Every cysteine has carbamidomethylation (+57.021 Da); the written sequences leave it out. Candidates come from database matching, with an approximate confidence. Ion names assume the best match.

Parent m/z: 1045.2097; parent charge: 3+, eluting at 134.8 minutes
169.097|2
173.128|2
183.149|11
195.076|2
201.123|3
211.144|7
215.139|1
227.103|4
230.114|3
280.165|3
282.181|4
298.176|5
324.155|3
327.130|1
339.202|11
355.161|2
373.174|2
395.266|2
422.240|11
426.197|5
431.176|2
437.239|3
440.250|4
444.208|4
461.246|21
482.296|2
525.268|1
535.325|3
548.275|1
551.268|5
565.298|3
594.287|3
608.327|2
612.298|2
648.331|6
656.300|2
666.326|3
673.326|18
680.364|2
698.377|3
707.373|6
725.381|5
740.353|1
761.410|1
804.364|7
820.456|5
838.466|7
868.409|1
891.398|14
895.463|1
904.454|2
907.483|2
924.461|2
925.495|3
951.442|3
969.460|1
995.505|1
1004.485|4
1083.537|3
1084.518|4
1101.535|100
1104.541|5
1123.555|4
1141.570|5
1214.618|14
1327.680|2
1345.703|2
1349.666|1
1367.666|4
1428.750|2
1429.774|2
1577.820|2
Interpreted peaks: y4 (461.246) | y6 +PD (673.326) | y7 +M (804.364) | y8 +S (891.398) | y9 +L (1004.485) | y10 +P (1101.535) | y10²⁺ (551.268) | y11 +I (1214.618) | y13 +TL (1428.750) | y25²⁺ (1345.703) | b2 +TV (201.123) | b4 +GD (373.174) | b5 +A (444.208) | b7 +PA (612.298) | b8 +L (725.381) | b9 +L (838.466) | b10 +S (925.495) | b12 +SE (1141.570) | b14 +PE (1367.666) | y6-NH3 (656.300) | y10-NH3 (1084.518) | b4-H2O (355.161) | b5-H2O (426.197) | b7-H2O (594.287) | b8-H2O (707.373) | b9-H2O (820.456) | b10-H2O (907.483) | b12-H2O (1123.555) | b14-H2O (1349.666) | a2 (173.128) | int(AP) (169.097) | int(PI-CO) (183.149) | int(PI) (211.144) | int(TL) (215.139) | int(EP) (227.103) | int(QT) (230.114) | int(PLS-H2O) (280.165) | int(PAL) (282.181) | int(PLS) (298.176) | int(PEP) (324.155) | int(PIQ) (339.202) | int(PALL) (395.266) | int(PEPI) (437.239) | int(PIQT) (440.250) | int(PALLS) (482.296) | int(PEPIQ) (565.298)
Rank 1: TVGDAPALLSSEPEPIQTLIPLSMPDANTR 99%
Molecular formula: C136H225N35O47S
Calculated mass: 3132.6013 Da
Bonds covered: 17 of 29
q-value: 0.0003
Protein match: Complement component C9 (c9, A0A1S3LT49)
Position in protein: 460-489
Taxon: Salmo salar
Neutral mass: 3132.607 Da
Order not fixed by the main ion series: T1-V2, G3-D4, P6-A7, S11-E12, P13-E14, P15-Q17, T18-L19, P25-D26, A27-R30

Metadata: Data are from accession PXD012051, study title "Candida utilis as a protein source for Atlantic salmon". Origin (species): Salmo salar. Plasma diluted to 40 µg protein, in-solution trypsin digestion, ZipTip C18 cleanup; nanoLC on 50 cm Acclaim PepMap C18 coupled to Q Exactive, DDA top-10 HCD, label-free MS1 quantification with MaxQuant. Experimental condition: material: blood plasma. Digestion of the proteins employed trypsin. The instrument used was Q Exactive.